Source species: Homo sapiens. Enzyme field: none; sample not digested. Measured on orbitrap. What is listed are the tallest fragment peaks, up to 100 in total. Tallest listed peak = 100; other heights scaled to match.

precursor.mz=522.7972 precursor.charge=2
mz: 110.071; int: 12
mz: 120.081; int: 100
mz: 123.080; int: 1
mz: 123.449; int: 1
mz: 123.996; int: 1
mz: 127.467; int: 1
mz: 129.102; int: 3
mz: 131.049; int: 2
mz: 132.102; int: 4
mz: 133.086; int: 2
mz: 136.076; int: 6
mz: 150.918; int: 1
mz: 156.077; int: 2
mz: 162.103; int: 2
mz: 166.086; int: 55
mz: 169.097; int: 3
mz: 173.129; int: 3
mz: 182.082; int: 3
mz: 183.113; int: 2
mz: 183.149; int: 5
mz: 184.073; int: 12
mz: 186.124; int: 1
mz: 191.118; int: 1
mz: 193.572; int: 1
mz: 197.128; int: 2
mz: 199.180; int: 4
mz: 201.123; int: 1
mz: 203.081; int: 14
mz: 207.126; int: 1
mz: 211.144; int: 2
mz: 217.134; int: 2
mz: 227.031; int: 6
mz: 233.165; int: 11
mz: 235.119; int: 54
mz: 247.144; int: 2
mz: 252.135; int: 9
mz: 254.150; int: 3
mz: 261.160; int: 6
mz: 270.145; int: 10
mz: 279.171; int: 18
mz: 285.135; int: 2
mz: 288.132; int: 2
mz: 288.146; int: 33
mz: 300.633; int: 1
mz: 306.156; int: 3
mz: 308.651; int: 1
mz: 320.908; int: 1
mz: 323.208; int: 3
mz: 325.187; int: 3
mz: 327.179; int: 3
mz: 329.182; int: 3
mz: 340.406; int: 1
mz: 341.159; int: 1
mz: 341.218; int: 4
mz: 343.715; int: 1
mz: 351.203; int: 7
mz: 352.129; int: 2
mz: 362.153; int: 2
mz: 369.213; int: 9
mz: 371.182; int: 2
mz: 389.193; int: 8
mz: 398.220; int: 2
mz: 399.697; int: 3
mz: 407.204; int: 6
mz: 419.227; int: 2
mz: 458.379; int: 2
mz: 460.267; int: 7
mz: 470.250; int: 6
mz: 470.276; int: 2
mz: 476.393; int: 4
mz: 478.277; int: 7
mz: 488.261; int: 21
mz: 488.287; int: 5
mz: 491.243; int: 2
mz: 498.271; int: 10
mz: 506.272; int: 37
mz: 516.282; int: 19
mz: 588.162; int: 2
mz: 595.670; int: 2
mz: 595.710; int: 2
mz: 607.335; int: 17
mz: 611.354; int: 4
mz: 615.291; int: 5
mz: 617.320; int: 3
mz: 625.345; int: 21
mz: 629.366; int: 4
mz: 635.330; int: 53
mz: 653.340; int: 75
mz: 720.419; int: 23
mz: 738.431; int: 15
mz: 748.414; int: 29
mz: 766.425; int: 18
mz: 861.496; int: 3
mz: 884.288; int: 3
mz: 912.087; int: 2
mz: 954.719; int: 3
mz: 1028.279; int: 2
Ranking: {"HPATVFILF": "99%"}
Chemical formula: C53H77N11O11; Backbone bonds with an ion: 7 of 8; Source protein: NAD-capped RNA hydrolase NUDT12 (NUDT12, Q9BQG2); Precursor neutral mass: 1043.580 Da
What each peak is: 120.081 [Imm-F], 653.340 [b(6)], 166.086 [y(1)], 235.119 [b(2)], 635.330 [b(6)-H2O], 506.272 [b(5)], 288.146 [b(3)-H2O], 748.414 [b(7)-H2O], 488.261 [b(5)-H2O], 625.345 [a(6)], 516.282 [internal PATVF], 279.171 [y(2)], 766.425 [b(7)], 738.431 [a(7)], 110.071 [Imm-H], 270.145 [internal PAT], 252.135 [internal PAT-H2O], 369.213 [internal PATV], 389.193 [b(4)-H2O], 478.277 [a(5)], 407.204 [b(4)], 261.160 [y(2)-H2O], 629.366 [internal PATVFI], 861.496 [b(8)-H2O], 306.156 [b(3)], 169.097 [internal PA], 173.129 [internal TV-CO], 183.113 [internal TV-H2O], 247.144 [internal VF], 419.227 [internal ATVF], 207.126 [a(2)], 201.123 [internal TV]